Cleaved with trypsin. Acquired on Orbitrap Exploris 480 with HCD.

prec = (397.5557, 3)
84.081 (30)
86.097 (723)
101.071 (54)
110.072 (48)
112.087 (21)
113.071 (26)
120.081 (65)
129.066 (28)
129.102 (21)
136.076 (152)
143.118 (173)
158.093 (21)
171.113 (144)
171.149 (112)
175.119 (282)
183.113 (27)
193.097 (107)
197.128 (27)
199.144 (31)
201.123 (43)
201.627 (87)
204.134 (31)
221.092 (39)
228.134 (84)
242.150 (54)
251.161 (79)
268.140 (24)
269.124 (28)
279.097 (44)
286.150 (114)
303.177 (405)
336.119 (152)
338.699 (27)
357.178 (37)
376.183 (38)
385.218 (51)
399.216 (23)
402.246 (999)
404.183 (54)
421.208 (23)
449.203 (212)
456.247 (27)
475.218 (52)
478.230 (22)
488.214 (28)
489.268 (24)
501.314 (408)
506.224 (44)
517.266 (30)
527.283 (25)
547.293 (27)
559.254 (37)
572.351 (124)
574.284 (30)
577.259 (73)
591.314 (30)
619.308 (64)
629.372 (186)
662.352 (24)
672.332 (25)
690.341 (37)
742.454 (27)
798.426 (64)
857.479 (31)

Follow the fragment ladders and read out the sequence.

The precursor's neutral mass is 1189.645 Da, given m/z 397.5557 and charge 3+.

From a start of water plus a proton (19.018), the y ions read from the C-terminal end:
y1 175.119: +156.101 = R
y2 303.177: +128.058 = Q
y3 402.246: +99.069 = V
y4 501.314: +99.068 = V
y5 572.351: +71.037 = A
y6 629.372: +57.021 = G
y7 742.454: +113.082 = L/I
y8 857.479: +115.025 = D
The last y ion falls 333.17 short of MH+, which corresponds to an unresolved gap

The b ladder begins at 1.007 (a proton) and is read from the N-terminus:
b2 171.113: +170.106 = possibly A + V, or G + L/I (order not shown)
b4 449.203: +278.090 = possibly D + Y, or F + M, or M + M(+15.99) (order not shown)
b6 619.308: +170.105 = possibly A + V, or G + L/I (order not shown)
b7 690.341: +71.033 = A

Across the two ladders, b 171.113 to the complement of y 857.479: 163.07 = Y

The steps fix [gap 170.106]YDLGAVVQR, where a mass stands for residues that they leave open. L = Leu or Ile.

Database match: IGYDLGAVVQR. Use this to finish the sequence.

IG weighs 170.106, for the gap of 170.106.
Its calculated mass is 1189.646 Da, and the precursor gives 1189.645.

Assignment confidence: 99%
Assigned peaks: y1 175.119, y2 303.177, y3 402.246, y3²⁺ 201.627, y4 501.314, y4²⁺ 251.161, y5 572.351, y6 629.372, y7 742.454, y8 857.479, b2 171.113, b4 449.203, b6 619.308, b7 690.341, y1-NH3 158.093, y2-NH3 286.150, y3-NH3 385.218, b7-H2O 672.332, a2 143.118, a4 421.208, a6 591.314, a7 662.352, internal GA 129.066, internal VV-CO 171.149, internal GY-CO 193.097, internal VV 199.144, internal GY 221.092, internal VQ 228.134, internal LGA 242.150, internal YD 279.097, internal GYD 336.119, internal DLGA 357.178, imm(L/I) 86.097, imm(Q) 101.071, imm(R-NH3) 112.087, imm(Y) 136.076